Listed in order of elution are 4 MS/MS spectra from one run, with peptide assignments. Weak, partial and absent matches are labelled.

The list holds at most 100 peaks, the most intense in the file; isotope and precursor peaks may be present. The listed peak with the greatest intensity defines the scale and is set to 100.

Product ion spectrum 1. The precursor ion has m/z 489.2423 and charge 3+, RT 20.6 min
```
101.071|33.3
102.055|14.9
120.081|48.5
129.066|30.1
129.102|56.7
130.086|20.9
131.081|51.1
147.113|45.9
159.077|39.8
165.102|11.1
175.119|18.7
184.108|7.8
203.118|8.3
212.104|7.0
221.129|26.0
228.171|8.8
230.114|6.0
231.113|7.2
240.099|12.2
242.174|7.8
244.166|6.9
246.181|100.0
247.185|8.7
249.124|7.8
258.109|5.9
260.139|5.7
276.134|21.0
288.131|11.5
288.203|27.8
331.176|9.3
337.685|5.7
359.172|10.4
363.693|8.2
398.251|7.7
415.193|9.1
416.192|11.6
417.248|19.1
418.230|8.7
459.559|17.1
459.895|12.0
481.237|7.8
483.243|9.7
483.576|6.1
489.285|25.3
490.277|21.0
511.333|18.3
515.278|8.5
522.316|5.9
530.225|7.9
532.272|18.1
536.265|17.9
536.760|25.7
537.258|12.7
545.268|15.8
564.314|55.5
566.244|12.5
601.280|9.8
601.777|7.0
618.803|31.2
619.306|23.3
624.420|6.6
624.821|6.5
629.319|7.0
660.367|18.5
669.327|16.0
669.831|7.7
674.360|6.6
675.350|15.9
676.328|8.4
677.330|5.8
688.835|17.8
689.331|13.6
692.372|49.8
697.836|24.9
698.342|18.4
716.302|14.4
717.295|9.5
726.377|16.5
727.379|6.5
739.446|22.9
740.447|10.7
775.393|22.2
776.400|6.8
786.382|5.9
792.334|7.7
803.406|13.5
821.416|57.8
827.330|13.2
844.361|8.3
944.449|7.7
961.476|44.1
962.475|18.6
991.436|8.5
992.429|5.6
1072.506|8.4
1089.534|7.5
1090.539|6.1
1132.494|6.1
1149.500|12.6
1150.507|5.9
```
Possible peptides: {"AGTFQWDKNGDVK": "very strong, 99%"}
Mods: none | Formula: C65H96N18O21 | Monoisotopic mass: 1464.6997 Da | Bond coverage: 11 of 12 | Taxon: Akkermansia muciniphila | Residues whose order the peaks leave open: G10-D11
Ion assignments:
  147.113 y1
  246.181 y2
  418.230 y4
  532.272 y5
  660.367 y6
  775.393 y7
  961.476 y8
  481.237 y8²⁺
  1089.534 y9
  545.268 y9²⁺
  618.803 y10²⁺
  669.327 y11²⁺
  697.836 y12²⁺
  129.066 b2
  230.114 b3
  129.102 y1-H2O
  130.086 y1-NH3
  228.171 y2-H2O
  944.449 y8-NH3
  1072.506 y9-NH3
  536.265 y9-H2O²⁺
  536.760 y9-NH3²⁺
  688.835 y12-H2O²⁺
  212.104 b3-H2O
  359.172 b4-H2O
  101.071 a2
  415.193 internal DKNG
  120.081 imm(F)
  247.185 y2 iso1
  537.258 y9-NH3²⁺ iso1
  619.306 y10²⁺ iso1
  669.831 y11²⁺ iso1
  689.331 y12-H2O²⁺ iso1
  698.342 y12²⁺ iso1
  776.400 y7 iso1
  962.475 y8 iso1
  1090.539 y9 iso1
Probably mixed in: IRQLLDPNGPDVK, charge 3, m/z 488.95; its peaks: b3 398.251, b4 511.333, y5 515.278, b5 624.420, y7 726.377, b6 739.446

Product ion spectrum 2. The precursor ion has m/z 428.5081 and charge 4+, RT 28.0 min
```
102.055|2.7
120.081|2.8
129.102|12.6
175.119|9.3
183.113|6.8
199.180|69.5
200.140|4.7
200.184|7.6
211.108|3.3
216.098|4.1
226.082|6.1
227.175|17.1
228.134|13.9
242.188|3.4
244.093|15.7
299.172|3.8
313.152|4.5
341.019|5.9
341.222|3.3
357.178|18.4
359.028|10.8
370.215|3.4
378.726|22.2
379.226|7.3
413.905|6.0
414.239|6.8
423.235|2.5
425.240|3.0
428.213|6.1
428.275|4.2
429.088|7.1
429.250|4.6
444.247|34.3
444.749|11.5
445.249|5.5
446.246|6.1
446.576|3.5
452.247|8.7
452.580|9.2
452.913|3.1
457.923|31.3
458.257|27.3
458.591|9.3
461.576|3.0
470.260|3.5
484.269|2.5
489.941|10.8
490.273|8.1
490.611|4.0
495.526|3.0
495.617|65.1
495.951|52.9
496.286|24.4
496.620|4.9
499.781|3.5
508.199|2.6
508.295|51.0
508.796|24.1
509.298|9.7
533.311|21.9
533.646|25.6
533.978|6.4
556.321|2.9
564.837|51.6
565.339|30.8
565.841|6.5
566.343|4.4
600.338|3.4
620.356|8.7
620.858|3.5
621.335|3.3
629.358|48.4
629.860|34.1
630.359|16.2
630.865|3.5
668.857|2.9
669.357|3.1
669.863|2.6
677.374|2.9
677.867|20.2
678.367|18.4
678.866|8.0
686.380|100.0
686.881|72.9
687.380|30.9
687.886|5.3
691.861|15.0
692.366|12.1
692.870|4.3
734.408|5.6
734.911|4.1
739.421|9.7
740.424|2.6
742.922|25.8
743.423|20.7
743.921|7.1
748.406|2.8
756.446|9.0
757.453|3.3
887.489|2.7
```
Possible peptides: {"IILNELKMPLNTRR": "very strong, 99%"}
Mods: none | Formula: C75H135N23O20S | Monoisotopic mass: 1709.9974 Da | Bond coverage: 9 of 13 | Taxon: Akkermansia muciniphila | Residues whose order the peaks leave open: P9-R13
Ion assignments:
  175.119 y1
  756.446 y6
  378.726 y6²⁺
  887.489 y7
  444.247 y7²⁺
  508.295 y8²⁺
  564.837 y9²⁺
  629.358 y10²⁺
  686.380 y11²⁺
  457.923 y11³⁺
  742.922 y12²⁺
  495.617 y12³⁺
  533.311 y13³⁺
  227.175 b2
  739.421 y6-NH3
  370.215 y6-NH3²⁺
  499.781 y8-NH3²⁺
  556.321 y9-NH3²⁺
  620.356 y10-H2O²⁺
  677.374 y11-H2O²⁺
  677.867 y11-NH3²⁺
  734.408 y12-NH3²⁺
  199.180 a2
  200.140 internal LN-CO
  216.098 internal NT
  226.082 internal NE-H2O
  228.134 internal LN
  242.188 internal LK
  244.093 internal NE
  357.178 internal LNE
  470.260 internal ILNE
  102.055 imm(E)
  200.184 a2 iso1
  379.226 y6²⁺ iso1
  444.749 y7²⁺ iso1
  445.249 y7²⁺ iso2
  458.257 y11³⁺ iso1
  458.591 y11³⁺ iso2
  495.951 y12³⁺ iso1
  496.286 y12³⁺ iso2
  496.620 y12³⁺ iso3
  508.796 y8²⁺ iso1
  509.298 y8²⁺ iso2
  533.646 y13³⁺ iso1
  533.978 y13³⁺ iso2
  565.339 y9²⁺ iso1
  565.841 y9²⁺ iso2
  566.343 y9²⁺ iso3
  620.858 y10-H2O²⁺ iso1
  629.860 y10²⁺ iso1
  630.359 y10²⁺ iso2
  630.865 y10²⁺ iso3
  678.367 y11-NH3²⁺ iso1
  678.866 y11-NH3²⁺ iso2
  686.881 y11²⁺ iso1
  687.380 y11²⁺ iso2
  687.886 y11²⁺ iso3
  734.911 y12-NH3²⁺ iso1
  740.424 y6-NH3 iso1
  743.423 y12²⁺ iso1
  743.921 y12²⁺ iso2
  757.453 y6 iso1

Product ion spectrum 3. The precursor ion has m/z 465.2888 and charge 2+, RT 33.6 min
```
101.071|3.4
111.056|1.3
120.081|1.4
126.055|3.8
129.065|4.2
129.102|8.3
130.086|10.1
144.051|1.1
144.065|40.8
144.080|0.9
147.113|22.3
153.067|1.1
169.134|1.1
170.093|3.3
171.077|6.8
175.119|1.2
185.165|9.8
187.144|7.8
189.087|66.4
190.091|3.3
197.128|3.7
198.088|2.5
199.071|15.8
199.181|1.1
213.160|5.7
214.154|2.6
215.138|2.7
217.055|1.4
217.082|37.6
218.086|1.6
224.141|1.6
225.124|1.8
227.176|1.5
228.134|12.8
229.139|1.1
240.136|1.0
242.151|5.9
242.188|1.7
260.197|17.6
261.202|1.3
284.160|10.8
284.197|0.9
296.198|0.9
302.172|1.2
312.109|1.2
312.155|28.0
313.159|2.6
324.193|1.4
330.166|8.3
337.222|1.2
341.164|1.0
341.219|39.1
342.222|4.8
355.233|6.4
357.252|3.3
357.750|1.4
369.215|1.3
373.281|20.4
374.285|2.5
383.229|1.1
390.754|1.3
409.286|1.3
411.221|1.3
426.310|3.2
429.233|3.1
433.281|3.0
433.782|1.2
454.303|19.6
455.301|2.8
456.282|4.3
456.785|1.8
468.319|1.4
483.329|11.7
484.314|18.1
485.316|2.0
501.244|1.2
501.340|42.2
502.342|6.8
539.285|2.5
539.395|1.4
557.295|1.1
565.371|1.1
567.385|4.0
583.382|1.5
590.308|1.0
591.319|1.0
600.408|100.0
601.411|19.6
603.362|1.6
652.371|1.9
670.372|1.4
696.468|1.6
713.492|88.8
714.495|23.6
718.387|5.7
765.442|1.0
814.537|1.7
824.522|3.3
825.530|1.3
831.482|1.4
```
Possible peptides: {"DTLVQLLK": "very strong, 99%"}
Mods: none | Formula: C42H76N10O13 | Monoisotopic mass: 928.5593 Da | Bond coverage: 7 of 7 | Taxon: Akkermansia muciniphila | Residues whose order the peaks leave open: none
Ion assignments:
  147.113 y1
  260.197 y2
  373.281 y3
  501.340 y4
  600.408 y5
  713.492 y6
  357.252 y6²⁺
  814.537 y7
  217.082 b2
  330.166 b3
  429.233 b4
  557.295 b5
  670.372 b6
  129.102 y1-H2O
  130.086 y1-NH3
  242.188 y2-H2O
  483.329 y4-H2O
  484.314 y4-NH3
  583.382 y5-NH3
  696.468 y6-NH3
  199.071 b2-H2O
  312.155 b3-H2O
  411.221 b4-H2O
  539.285 b5-H2O
  652.371 b6-H2O
  189.087 a2
  302.172 a3
  456.282 parent-H2O²⁺
  185.165 internal LV-CO
  187.144 internal TL-CO
  197.128 internal TL-H2O
  199.181 internal LL-CO
  213.160 internal LV
  214.154 internal QL-CO
  215.138 internal TL
  227.176 internal LL
  228.134 internal VQ
  242.151 internal QL
  341.219 internal LVQ
  355.233 internal QLL
  454.303 internal LVQL
  101.071 imm(Q)
  190.091 a2 iso1
  218.086 b2 iso1
  229.139 internal VQ iso1
  261.202 y2 iso1
  313.159 b3-H2O iso1
  342.222 internal LVQ iso1
  374.285 y3 iso1
  455.301 internal LVQL iso1
  456.785 parent-H2O²⁺ iso1
  485.316 y4-NH3 iso1
  502.342 y4 iso1
  601.411 y5 iso1
  714.495 y6 iso1

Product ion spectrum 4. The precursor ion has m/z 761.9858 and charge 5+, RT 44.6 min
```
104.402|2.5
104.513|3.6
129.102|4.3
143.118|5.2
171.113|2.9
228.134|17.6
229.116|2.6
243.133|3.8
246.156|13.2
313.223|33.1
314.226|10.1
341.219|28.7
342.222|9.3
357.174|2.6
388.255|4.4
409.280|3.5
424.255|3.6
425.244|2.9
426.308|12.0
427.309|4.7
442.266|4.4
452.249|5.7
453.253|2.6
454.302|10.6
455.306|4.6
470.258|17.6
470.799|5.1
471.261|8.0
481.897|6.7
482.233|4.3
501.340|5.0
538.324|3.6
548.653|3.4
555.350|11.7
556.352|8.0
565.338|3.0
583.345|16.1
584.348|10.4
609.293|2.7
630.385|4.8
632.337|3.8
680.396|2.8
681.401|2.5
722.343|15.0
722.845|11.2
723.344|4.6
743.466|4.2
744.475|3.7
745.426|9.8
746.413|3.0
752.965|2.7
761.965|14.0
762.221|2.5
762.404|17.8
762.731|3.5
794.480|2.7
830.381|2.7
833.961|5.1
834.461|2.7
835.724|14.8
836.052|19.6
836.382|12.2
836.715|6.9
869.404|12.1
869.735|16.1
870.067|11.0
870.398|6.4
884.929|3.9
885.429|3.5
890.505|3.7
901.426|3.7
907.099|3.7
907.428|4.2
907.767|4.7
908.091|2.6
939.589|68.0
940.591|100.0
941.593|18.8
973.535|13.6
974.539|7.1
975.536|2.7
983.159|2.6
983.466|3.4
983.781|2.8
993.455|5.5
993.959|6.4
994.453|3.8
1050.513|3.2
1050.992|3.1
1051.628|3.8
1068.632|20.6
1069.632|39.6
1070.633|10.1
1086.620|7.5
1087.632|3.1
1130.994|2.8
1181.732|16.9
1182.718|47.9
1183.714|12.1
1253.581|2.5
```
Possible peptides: {"KFNLEIIDILTPDGHVNCPEVPKLHGM[Oxidation]DRFDAR": "weak, 60%", "other": "weak, 40%"}
Ion assignments:
  246.156 y2
  1050.513 y18²⁺
  983.466 y26³⁺
  632.337 b5
  745.426 b6
  973.535 b8
  1086.620 b9
  974.539 b8 iso1
  975.536 b8 iso2
  1087.632 b9 iso1
Probably mixed in: LGGILEPVLEIQLK, charge 2, m/z 761.47; its peaks: b2 171.113, b3 228.134, b4 341.219, y3 388.255, b5 454.302, y4 501.340, b6 583.345, y5 630.385, b7 680.396, y6 743.466, y8 939.589, y9 1068.632

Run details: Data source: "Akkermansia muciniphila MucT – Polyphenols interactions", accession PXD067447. organism=Akkermansia muciniphila ATCC BAA-835. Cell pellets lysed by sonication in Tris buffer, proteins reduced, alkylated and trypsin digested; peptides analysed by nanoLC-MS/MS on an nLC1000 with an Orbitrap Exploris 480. Sample conditions: strain: MucT (ATCC BAA-835); material: cells; medium: basal medium; treatment: vehicle control; time: 21 h. Peptides were produced with trypsin as the protease. Spectra were recorded on Orbitrap Exploris 480 using HCD fragmentation.